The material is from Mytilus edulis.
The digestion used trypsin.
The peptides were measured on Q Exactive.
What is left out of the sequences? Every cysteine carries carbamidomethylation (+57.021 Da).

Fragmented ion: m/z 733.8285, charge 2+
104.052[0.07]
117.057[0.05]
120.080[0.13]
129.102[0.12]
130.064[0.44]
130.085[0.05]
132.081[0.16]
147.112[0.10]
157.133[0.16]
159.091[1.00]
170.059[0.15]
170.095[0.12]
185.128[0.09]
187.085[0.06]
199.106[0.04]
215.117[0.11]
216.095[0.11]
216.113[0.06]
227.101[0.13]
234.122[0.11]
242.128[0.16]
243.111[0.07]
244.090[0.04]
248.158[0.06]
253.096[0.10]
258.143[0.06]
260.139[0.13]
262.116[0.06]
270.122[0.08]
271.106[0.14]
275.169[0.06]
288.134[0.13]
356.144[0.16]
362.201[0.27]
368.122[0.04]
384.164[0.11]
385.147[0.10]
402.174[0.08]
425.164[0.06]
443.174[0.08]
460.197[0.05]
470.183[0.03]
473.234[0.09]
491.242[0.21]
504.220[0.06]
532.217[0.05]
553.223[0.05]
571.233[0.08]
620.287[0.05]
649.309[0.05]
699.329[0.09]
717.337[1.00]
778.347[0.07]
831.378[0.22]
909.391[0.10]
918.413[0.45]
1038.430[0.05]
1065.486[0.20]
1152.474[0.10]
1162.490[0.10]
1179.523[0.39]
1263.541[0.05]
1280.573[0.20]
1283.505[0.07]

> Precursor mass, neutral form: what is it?
Neutral mass = 2 × (m/z − 1.00728) = 1465.642 Da.

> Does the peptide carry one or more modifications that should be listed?
None to report.

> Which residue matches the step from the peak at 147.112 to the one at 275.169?
The gap equals 128.057 and corresponds to glutamine (Q), which has a residue mass of 128.059.

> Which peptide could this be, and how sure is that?
WTNFSNPEESQK
Confidence in the match: almost certain

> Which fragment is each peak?
- 120.08: immonium F
- 129.10: y1-H2O
- 130.09: y1-NH3
- 147.11: y1
- 159.09: immonium W
- 199.11: internal PE-CO
- 216.10: internal TN
- 227.10: internal PE
- 234.12: internal NF-CO
- 258.14: y2-NH3
- 260.14: a2
- 262.12: internal NF
- 270.12: b2-H2O
- 275.17: y2
- 288.13: b2
- 356.14: internal PEE
- 362.20: y3
- 384.16: b3-H2O
- 385.15: b3-NH3
- 402.17: b3
- 443.17: internal PEES
- 470.18: internal NPEE
- 473.23: y4-H2O
- 491.24: y4
- 532.22: b4-NH3
- 571.23: internal PEESQ
- 620.29: y5
- 699.33: y6-H2O
- 717.34: y6
- 831.38: y7
- 918.41: y8
- 1065.49: y9
- 1162.49: y10-NH3
- 1179.52: y10
- 1263.54: y11-NH3
- 1280.57: y11
Another precursor seems to contribute: AIMNEMENTADTK [z=2] - b2 185.13, y2 248.16, y6 649.31, y8 909.39, y9 1038.43, y10 1152.47